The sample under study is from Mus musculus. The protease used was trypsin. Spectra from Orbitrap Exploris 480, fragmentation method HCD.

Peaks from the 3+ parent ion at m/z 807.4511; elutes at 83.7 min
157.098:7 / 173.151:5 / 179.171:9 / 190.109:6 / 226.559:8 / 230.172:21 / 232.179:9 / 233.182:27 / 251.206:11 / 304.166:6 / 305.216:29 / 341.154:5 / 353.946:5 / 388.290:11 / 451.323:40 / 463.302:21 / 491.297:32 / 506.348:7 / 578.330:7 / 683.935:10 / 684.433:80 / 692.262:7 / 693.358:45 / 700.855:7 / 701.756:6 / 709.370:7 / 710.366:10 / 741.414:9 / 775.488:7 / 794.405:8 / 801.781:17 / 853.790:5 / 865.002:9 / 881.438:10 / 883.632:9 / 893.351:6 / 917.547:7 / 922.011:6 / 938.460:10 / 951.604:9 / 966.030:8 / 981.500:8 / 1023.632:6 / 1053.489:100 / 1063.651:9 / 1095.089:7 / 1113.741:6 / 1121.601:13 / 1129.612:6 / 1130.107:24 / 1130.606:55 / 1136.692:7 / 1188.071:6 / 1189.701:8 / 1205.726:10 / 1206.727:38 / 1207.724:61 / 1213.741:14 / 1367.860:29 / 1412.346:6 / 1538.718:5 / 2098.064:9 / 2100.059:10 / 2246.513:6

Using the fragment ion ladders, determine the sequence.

With m/z 807.4511 and charge 3+, the precursor has a neutral mass of 2419.331 Da.

From a start of water plus a proton (19.018), the y ions read from the C-terminal end:
y1 451.323: +432.305 = K(+304.21)
y2 883.632: +432.309 = K(+304.21)
y? 1367.860: +484.228 = a gap (residues unknown)
Remainder from the last y ion to MH+: 1052.48 = a gap (residues unknown)

The b ions, taken from the N-terminus, build up from a proton (1.007):
b1 491.297: +490.290 = W with the terminal +304.21
b2 578.330: +87.033 = S
b3 693.358: +115.028 = D
b4 794.405: +101.047 = T
b5 881.438: +87.033 = S
b6 938.460: +57.022 = G
b7 1053.489: +115.029 = D

Sequence with mass gaps: (+304.21)-WSDTSGD[gap 484.228]K(+304.21)K(+304.21).

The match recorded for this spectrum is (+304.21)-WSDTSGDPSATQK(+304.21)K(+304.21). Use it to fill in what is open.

Gap 484.228 -> PSATQ (484.228)
The whole peptide comes to 2419.316 Da, against 2419.331 measured.

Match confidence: 0.99
Fragment ions: 1053.49 = b7 | 684.43 = y7++ | 693.36 = b3 | 451.32 = y1 | 491.30 = b1 | 1367.86 = y7 | 305.22 = whole tag | 463.30 = a1 | 801.78 = precursor-NH3+++ | 881.44 = b5 | 938.46 = b6 | 883.63 = y2 | 794.41 = b4 | 506.35 = y3++ | 578.33 = b2 | 917.55 = int(PSATQK(+304.21)) | 922.01 = y12++